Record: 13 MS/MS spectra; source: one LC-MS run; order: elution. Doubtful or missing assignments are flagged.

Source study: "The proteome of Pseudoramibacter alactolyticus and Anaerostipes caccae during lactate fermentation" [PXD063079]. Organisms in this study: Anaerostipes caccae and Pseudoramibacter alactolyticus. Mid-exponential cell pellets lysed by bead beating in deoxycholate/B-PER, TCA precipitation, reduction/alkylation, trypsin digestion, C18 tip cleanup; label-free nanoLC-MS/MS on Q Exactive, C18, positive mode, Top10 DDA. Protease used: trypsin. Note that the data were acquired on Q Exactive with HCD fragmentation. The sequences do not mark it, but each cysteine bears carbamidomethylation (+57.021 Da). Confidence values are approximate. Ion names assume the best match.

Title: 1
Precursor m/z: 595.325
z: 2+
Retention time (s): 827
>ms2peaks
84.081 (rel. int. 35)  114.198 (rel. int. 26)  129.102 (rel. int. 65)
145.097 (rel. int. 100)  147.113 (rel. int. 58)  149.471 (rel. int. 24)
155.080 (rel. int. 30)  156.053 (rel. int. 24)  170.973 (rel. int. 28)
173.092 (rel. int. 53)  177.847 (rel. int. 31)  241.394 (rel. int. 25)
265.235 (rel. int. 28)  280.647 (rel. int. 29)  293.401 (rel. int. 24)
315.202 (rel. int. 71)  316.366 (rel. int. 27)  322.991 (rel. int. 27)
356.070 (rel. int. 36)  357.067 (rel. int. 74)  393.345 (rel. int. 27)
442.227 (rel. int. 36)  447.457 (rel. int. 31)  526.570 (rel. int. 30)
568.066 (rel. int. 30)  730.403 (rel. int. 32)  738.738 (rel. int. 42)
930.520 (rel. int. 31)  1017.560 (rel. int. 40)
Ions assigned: {"y1+ +K": 147.113, "y3+ +PA": 315.202, "y7+": 730.403, "y9+ +TV": 930.520, "y10+ +S": 1017.560, "b2+ +TA": 173.092, "y1-H2O+": 129.102, "b2-H2O+": 155.080, "b5-H2O+": 442.227, "a2+": 145.097, "immonium K-NH3": 84.081}
Call: TASTVKDTAPAK
How sure: 90%
Next best: n/a
Calculated mass: 1188.6350 Da | Cleavages seen: 5 of 11

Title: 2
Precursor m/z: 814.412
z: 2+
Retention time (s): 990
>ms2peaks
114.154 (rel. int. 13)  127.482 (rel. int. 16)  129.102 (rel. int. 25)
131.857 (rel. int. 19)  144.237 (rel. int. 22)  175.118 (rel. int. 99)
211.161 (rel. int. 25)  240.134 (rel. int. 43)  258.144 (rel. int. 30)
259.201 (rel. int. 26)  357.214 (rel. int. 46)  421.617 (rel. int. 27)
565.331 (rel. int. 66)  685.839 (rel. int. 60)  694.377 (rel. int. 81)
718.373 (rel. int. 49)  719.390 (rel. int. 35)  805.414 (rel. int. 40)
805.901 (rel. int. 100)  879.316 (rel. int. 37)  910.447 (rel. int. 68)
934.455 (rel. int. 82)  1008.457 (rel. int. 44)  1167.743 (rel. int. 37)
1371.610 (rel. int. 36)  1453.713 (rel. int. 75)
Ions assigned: {"y1+ +R": 175.118, "y4+ +HPR": 565.331, "y5+ +E": 694.377, "y7+ +TD": 910.447, "y11++": 685.839, "b2+ +KE": 258.144, "b3+ +V": 357.214, "b6+ +VFD": 718.373, "b8+ +TD": 934.455, "b12+": 1453.713, "y8-NH3+": 1008.457, "b2-H2O+": 240.134, "precursor-H2O++": 805.414, "precursor-NH3++": 805.901}
Call: KEVVFDTDEHPRR
How sure: 99%
Next best: n/a
Calculated mass: 1626.8114 Da | Cleavages seen: 6 of 12

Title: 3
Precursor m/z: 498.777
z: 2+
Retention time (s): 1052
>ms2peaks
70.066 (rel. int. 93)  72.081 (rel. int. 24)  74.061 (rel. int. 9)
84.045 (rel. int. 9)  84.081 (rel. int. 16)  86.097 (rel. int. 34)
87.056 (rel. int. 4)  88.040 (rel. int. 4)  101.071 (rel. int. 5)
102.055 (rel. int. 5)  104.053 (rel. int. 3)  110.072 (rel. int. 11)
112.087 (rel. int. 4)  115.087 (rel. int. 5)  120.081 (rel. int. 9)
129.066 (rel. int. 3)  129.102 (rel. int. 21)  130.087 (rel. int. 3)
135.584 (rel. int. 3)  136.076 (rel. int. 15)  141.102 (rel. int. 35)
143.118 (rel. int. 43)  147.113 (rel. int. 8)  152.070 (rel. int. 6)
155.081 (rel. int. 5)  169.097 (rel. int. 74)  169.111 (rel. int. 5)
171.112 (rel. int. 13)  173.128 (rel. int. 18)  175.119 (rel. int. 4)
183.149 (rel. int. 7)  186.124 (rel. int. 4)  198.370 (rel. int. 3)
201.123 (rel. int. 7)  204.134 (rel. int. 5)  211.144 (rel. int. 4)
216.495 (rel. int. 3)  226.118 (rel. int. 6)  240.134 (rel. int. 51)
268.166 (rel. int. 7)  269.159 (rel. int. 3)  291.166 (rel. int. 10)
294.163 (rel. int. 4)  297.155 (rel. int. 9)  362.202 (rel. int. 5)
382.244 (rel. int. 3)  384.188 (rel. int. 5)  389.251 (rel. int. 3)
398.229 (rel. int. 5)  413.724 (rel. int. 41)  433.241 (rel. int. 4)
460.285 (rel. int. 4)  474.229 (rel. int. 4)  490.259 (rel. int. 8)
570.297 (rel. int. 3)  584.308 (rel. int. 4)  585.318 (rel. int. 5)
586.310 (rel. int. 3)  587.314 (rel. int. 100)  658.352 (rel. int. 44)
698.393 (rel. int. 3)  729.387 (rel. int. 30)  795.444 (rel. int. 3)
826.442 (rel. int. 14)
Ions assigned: {"y1+ +K": 147.113, "y2+ +G": 204.134, "y3+ +S": 291.166, "y4+ +A": 362.202, "y5+ +A": 433.241, "y6+ +G": 490.259, "y7+ +P": 587.314, "y7++": 294.163, "y8+ +A": 658.352, "y9+ +A": 729.387, "y10+ +P": 826.442, "y10++": 413.724, "b2+ +GL": 171.112, "b3+ +P": 268.166, "y1-H2O+": 129.102, "y1-NH3+": 130.087, "y2-H2O+": 186.124, "a2+": 143.118, "internal-GA-CO": 101.071, "internal-GA": 129.066, "internal-PA-CO": 141.102, "internal-PG": 155.081, "internal-PA": 169.097, "internal-LP-CO": 183.149, "internal-LP": 211.144, "internal-APG": 226.118, "internal-PAA": 240.134, "internal-AAPG": 297.155, "internal-PGAAS": 384.188, "immonium P": 70.066, "immonium K-NH3": 84.081, "immonium L/I": 86.097}
Call: GLPAAPGAASGK
How sure: 99%
Next best: n/a
Calculated mass: 995.5400 Da | Cleavages seen: 10 of 11

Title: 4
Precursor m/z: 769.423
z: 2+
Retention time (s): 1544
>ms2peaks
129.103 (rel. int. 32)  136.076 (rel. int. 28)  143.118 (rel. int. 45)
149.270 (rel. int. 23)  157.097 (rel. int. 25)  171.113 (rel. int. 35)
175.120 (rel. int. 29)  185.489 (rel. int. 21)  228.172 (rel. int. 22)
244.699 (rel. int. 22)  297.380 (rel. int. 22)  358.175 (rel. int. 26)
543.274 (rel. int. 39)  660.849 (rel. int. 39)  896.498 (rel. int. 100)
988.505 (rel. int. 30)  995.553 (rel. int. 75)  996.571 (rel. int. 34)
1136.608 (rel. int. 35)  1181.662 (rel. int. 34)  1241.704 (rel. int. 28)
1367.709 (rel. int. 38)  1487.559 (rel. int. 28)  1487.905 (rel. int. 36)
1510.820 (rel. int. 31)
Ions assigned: {"y1+ +R": 175.120, "y7+": 896.498, "y8+ +V": 995.553, "y10+ +SV": 1181.662, "y12+ +GE": 1367.709, "b2+ +AV": 171.113, "b6+": 543.274, "a2+": 143.118, "internal-VG-CO": 129.103, "internal-VG": 157.097, "immonium Y": 136.076}
Call: AVGESVVKPVAYYR
How sure: 90%
Next best: n/a
Calculated mass: 1536.8300 Da | Cleavages seen: 5 of 13

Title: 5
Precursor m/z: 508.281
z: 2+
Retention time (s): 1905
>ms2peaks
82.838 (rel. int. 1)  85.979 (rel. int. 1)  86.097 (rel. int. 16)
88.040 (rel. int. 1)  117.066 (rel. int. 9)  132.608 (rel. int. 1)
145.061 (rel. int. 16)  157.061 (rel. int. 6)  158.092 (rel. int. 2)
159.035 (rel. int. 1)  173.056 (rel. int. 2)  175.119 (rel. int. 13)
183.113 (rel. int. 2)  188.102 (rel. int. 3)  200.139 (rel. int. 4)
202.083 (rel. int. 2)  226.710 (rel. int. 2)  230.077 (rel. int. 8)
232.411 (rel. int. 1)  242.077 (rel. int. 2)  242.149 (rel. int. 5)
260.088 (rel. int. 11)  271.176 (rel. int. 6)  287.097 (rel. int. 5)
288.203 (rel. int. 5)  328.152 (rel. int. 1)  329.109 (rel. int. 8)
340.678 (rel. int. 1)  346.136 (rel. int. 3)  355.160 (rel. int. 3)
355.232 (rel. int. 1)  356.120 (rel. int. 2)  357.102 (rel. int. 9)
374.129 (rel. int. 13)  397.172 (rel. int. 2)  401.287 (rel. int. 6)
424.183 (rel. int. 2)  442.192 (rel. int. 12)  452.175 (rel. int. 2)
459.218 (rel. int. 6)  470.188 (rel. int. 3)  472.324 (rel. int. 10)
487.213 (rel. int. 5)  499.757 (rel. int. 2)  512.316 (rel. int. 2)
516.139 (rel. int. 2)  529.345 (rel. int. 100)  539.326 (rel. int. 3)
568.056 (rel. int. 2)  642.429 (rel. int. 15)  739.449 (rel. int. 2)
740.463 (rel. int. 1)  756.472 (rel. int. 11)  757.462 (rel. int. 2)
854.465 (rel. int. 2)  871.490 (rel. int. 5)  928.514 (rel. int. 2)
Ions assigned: {"y1+ +R": 175.119, "y2+ +I": 288.203, "y5+ +LGA": 529.345, "y7+ +IN": 756.472, "y8+ +D": 871.490, "y9+ +G": 928.514, "b2+ +SG": 145.061, "b3+ +D": 260.088, "b5+ +IN": 487.213, "y1-NH3+": 158.092, "y2-NH3+": 271.176, "y5-NH3+": 512.316, "y7-NH3+": 739.449, "y8-NH3+": 854.465, "b3-H2O+": 242.077, "b4-H2O+": 355.160, "b5-NH3+": 470.188, "a2+": 117.066, "a5+": 459.218, "internal-GD": 173.056, "internal-LGA": 242.149, "internal-LGAI": 355.232, "immonium L/I": 86.097, "immonium D": 88.040}
Call: SGDINLGAIR
How sure: 50%
Next best: SGDILNGAIR (20%); something unlisted (30%)
The peaks leave doubt about the order of one residue pair.

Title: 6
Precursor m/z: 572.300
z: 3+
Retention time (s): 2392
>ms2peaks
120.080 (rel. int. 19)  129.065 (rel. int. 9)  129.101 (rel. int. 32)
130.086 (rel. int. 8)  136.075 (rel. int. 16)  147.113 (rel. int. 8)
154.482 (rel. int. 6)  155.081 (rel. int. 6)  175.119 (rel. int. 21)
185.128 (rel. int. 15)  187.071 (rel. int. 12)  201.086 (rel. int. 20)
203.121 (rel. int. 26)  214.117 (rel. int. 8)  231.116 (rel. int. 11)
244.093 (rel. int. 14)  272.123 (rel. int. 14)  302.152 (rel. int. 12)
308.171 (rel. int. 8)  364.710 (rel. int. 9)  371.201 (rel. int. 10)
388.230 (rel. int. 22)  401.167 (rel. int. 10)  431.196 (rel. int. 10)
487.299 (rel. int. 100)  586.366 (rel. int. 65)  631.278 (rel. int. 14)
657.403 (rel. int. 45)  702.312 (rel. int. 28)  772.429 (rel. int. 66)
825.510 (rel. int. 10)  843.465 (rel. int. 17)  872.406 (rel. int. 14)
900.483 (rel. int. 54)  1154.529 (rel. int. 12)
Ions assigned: {"y1+ +R": 175.119, "y3+ +NV": 388.230, "y4+ +V": 487.299, "y5+ +V": 586.366, "y6+ +A": 657.403, "y7+ +D": 772.429, "y8+ +A": 843.465, "y9+ +G": 900.483, "b2+ +MV": 231.116, "b3+ +A": 302.152, "b4+ +E": 431.196, "b6+ +AE": 631.278, "b7+ +A": 702.312, "y3-NH3+": 371.201, "a2+": 203.121, "internal-GA": 129.065, "internal-AL": 185.128, "internal-AD": 187.071, "internal-AE": 201.086, "internal-VN": 214.117, "internal-GAD": 244.093, "internal-AEA": 272.123, "internal-AEAE": 401.167}
Call: MVAEAEALGADAVVNVR
How sure: 99%
Next best: n/a
Calculated mass: 1713.8720 Da | Cleavages seen: 13 of 16

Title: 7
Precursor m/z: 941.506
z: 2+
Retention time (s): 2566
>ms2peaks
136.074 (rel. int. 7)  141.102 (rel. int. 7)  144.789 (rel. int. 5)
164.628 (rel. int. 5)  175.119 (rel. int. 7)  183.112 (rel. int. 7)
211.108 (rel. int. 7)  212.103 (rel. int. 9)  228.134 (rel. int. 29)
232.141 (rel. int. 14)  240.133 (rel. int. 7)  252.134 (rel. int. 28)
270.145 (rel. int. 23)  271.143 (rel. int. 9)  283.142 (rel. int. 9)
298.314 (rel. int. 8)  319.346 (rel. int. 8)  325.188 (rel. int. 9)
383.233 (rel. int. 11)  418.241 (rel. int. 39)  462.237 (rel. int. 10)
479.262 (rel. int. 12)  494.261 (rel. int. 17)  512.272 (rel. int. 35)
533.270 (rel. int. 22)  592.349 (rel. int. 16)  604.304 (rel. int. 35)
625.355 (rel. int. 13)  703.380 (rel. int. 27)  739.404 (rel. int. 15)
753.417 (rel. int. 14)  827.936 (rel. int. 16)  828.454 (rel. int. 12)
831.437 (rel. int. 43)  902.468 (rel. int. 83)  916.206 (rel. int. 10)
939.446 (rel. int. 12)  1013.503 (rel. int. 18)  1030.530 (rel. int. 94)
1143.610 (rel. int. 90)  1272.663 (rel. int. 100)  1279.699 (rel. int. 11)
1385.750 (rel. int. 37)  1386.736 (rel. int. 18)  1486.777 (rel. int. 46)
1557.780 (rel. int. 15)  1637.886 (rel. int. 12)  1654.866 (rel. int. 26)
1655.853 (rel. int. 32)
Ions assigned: {"y1+ +R": 175.119, "y2+ +G": 232.141, "y4+ +SV": 418.241, "y5+ +D": 533.270, "y6+ +A": 604.304, "y7+ +V": 703.380, "y8+ +Q": 831.437, "y9+ +A": 902.468, "y10+ +Q": 1030.530, "y11+ +L": 1143.610, "y12+ +E": 1272.663, "y13+ +L": 1385.750, "y14+ +T": 1486.777, "y16+ +PA": 1654.866, "y16++": 827.936, "b2+ +IN": 228.134, "b3+ +P": 325.188, "b7+": 739.404, "y10-NH3+": 1013.503, "b2-NH3+": 211.108, "b5-H2O+": 479.262, "b6-H2O+": 592.349, "internal-NP": 212.103, "internal-PAT-H2O": 252.134, "internal-PAT": 270.145, "internal-NPA": 283.142, "internal-PATL": 383.233, "internal-PATLE": 512.272, "internal-PATLEL": 625.355}
Call: INPATLELQAQVADSVGR
How sure: 99%
Next best: n/a
Calculated mass: 1880.9956 Da | Cleavages seen: 15 of 17

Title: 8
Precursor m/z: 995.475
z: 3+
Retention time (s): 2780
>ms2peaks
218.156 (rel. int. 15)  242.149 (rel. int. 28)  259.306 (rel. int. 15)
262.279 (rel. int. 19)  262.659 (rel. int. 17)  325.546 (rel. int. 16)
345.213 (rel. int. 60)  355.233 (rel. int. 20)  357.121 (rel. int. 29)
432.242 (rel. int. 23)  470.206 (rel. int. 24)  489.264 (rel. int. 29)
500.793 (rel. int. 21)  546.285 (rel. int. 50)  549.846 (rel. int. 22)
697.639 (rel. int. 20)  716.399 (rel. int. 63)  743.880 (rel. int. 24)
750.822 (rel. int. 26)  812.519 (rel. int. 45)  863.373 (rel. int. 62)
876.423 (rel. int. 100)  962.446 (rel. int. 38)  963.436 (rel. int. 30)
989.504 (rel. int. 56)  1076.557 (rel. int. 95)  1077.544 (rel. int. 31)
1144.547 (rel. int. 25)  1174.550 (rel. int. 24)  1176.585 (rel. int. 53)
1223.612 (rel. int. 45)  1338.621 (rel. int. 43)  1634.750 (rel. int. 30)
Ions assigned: {"y3+ +PTK": 345.213, "y4+ +S": 432.242, "y5+ +G": 489.264, "y6+ +G": 546.285, "y8+ +GL": 716.399, "y9+ +C": 876.423, "y10+ +L": 989.504, "y11+ +S": 1076.557, "y12+ +F": 1223.612, "y13+ +D": 1338.621, "b7+": 812.519, "b13++": 743.880}
Call: KKEITVLSEDDLDCDFSLCGLGGSPTK
How sure: 90%
Next best: n/a
Calculated mass: 2983.4155 Da | Cleavages seen: 12 of 26

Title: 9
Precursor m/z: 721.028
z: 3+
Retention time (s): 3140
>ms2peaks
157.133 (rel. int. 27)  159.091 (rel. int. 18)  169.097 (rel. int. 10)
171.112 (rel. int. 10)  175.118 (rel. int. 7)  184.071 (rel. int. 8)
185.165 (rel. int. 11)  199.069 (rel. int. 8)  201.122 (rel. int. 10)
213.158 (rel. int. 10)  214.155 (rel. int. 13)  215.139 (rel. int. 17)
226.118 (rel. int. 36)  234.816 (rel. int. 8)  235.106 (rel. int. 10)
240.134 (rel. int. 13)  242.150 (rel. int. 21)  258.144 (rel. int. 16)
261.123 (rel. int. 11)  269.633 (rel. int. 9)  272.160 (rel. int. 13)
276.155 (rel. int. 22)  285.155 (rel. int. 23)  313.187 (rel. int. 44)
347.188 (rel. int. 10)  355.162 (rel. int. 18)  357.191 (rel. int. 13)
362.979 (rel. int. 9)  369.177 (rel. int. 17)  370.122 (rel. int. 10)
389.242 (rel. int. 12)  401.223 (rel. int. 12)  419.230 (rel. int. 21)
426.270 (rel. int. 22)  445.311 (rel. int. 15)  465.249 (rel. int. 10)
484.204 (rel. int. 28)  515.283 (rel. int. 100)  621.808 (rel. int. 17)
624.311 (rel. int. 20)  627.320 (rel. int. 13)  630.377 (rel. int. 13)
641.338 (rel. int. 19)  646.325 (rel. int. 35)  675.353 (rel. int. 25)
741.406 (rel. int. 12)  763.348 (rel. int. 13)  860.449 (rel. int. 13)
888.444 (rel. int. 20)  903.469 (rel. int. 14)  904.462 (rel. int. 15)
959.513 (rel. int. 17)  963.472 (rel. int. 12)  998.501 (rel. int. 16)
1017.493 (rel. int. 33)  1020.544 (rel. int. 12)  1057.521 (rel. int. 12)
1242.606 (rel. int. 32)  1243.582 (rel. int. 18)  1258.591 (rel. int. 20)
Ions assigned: {"y2+ +EK": 276.155, "y3+ +A": 347.188, "y5+ +PA": 515.283, "y5++": 258.144, "y6+ +M": 646.325, "y8+ +EL": 888.444, "y9+ +E": 1017.493, "y11+ +P[Oxidation]Q": 1258.591, "b3+ +WGL": 357.191, "b6+ +VNA": 641.338, "b8+ +VY": 903.469, "y7-H2O+": 741.406, "b6-NH3+": 624.311, "b9-H2O+": 998.501, "internal-PAA": 240.134, "internal-VNA": 285.155, "internal-PAAE": 369.177, "immonium W": 159.091}
Call: WGLVNAVYP[Oxidation]QEELMPAAEK
How sure: 90%
Next best: WGLVNAVYPQEELM[Oxidation]PAAEK (10%)
Too few site-determining ions to place the modification firmly.
Calculated mass: 2160.0561 Da | Cleavages seen: 9 of 18

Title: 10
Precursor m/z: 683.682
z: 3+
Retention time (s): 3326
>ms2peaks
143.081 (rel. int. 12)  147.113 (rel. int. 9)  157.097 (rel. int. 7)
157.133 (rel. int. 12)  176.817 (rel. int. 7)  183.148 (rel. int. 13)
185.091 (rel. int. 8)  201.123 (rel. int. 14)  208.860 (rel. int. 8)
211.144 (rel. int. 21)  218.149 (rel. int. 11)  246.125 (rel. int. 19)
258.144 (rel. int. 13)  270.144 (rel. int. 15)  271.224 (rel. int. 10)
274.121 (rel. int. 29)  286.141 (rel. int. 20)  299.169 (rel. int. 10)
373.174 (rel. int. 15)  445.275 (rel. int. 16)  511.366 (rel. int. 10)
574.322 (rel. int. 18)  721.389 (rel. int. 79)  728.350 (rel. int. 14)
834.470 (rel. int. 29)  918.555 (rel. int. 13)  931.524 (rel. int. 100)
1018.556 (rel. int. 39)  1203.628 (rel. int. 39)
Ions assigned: {"y1+ +K": 147.113, "y5+": 445.275, "y6+ +E": 574.322, "y7+ +F": 721.389, "y8+ +L": 834.470, "y9+ +P": 931.524, "y10+ +S": 1018.556, "y12+ +GQ": 1203.628, "b3+ +DGI": 286.141, "b4+ +S": 373.174, "a3+": 258.144, "internal-AA": 143.081, "internal-GV": 157.097, "internal-PL-CO": 183.148, "internal-SP": 185.091, "internal-IS": 201.123, "internal-PL": 211.144, "internal-LC-CO": 246.125, "internal-LC": 274.121, "internal-LGQ": 299.169}
Call: DGISSLCLGQSPLFEAAGVK
How sure: 99%
Next best: n/a
Calculated mass: 2048.0248 Da | Cleavages seen: 10 of 19

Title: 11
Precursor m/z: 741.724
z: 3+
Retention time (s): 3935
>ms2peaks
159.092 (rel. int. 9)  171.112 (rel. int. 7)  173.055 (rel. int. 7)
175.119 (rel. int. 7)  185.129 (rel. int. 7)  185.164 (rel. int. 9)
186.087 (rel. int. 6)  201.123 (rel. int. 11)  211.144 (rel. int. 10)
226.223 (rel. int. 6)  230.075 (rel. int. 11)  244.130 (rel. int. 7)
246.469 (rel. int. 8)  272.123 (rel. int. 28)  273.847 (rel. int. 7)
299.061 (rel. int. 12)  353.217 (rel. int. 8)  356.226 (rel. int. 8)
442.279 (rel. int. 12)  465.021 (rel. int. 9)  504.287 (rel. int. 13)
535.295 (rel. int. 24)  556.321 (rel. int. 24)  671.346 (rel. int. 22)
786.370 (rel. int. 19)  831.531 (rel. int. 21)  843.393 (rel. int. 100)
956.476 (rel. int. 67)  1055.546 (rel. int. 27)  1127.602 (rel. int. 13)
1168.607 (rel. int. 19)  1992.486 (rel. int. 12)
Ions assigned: {"y1+ +R": 175.119, "y4+ +PLG": 442.279, "y5+ +N": 556.321, "y6+ +D": 671.346, "y7+ +D": 786.370, "y8+ +G": 843.393, "y9+ +I": 956.476, "y10+ +V": 1055.546, "b10+": 1168.607, "a2+": 171.112, "internal-GD": 173.055, "internal-PL": 211.144, "internal-DN": 230.075, "internal-KD": 244.130, "immonium W": 159.092}
Call: TPWKDWIVAAVIGDDNPLGR
How sure: 90%
Next best: n/a
Calculated mass: 2222.1484 Da | Cleavages seen: 8 of 19

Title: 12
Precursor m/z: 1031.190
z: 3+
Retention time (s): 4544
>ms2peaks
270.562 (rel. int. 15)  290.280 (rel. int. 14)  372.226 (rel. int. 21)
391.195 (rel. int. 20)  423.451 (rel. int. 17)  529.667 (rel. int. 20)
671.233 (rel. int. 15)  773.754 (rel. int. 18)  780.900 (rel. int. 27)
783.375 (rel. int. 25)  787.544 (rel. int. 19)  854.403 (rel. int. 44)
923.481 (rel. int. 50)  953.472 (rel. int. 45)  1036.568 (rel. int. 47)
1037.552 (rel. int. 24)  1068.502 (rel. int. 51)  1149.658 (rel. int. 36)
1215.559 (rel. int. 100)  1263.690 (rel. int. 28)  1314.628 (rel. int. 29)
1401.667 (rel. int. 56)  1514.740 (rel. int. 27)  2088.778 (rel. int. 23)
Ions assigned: {"y3+ +TDR": 391.195, "y6+ +QTY": 783.375, "y7+ +A": 854.403, "y8+ +V": 953.472, "y9+ +D": 1068.502, "y10+ +F": 1215.559, "y11+ +V": 1314.628, "y12+ +S": 1401.667, "y13+ +L": 1514.740, "b8+": 923.481, "b9+ +L": 1036.568, "b10+ +L": 1149.658, "b11+ +N": 1263.690, "b14-NH3++": 780.900}
Call: LTIHETLDLLNQGELSVFDVAQTYTDR
How sure: 99%
Next best: n/a
Calculated mass: 3090.5510 Da | Cleavages seen: 13 of 26

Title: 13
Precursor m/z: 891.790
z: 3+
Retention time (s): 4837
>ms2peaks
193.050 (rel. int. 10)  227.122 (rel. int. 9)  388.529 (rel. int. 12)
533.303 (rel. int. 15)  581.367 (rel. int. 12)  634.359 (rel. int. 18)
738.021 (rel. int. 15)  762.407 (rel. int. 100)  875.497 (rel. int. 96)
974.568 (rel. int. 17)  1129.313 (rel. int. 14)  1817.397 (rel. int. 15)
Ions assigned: {"y5+": 533.303, "y6+ +T": 634.359, "y8+ +GA": 762.407, "y9+ +L": 875.497, "y10+ +V": 974.568, "internal-PLKEL": 581.367}
Call: GVGGPEGFEPLKELCEVLGATLGTSR
How sure: 60%
Next best: something unlisted (40%)